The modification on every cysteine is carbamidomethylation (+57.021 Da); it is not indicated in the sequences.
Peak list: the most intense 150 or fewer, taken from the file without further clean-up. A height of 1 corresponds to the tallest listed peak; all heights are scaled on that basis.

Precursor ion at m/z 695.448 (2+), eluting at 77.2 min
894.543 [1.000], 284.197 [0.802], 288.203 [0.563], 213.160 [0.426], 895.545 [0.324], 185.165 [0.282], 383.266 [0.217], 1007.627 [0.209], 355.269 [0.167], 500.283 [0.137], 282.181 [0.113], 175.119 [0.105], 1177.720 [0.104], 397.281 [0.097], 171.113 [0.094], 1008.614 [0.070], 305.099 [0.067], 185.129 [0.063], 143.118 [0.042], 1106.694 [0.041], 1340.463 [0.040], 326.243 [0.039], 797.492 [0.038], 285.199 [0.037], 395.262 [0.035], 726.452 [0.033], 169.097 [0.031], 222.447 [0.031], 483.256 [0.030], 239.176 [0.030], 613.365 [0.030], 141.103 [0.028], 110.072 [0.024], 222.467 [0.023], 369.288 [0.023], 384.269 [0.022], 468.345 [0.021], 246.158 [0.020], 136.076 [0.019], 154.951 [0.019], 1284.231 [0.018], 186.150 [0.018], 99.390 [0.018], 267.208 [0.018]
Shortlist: {"VIAVLPALIPDIR": 0.99}
PTMs: none | Formula: C66H116N16O16 | Calculated monoisotopic mass: 1388.8755 Da | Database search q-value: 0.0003 | Observed mass: 1388.881 Da | Residues whose order the peaks leave open: V1-I2, P10-D11
Fragment annotation: {"175.119": "y1", "288.203": "y2", "500.283": "y4", "613.365": "y5", "726.452": "y6", "797.492": "y7", "894.543": "y8", "1007.627": "y9", "1106.694": "y10", "213.160": "b2", "284.197": "b3", "383.266": "b4", "483.256": "y4-NH3", "185.165": "a2", "355.269": "a4", "141.103": "PA-CO internal", "143.118": "AV-CO internal", "169.097": "PA internal", "171.113": "AV internal", "185.129": "IA internal", "282.181": "LPA internal", "397.281": "IAVL internal", "285.199": "b3 isotope", "384.269": "b4 isotope", "895.545": "y8 isotope"}

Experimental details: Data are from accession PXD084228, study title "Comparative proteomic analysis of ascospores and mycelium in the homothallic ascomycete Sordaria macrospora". The sample under study is from Sordaria macrospora. Conditions of this sample: genotype: wild type; medium: SWG medium. Protein digestion was performed with trypsin. MS2 spectra: HCD, acquired on Q Exactive HF.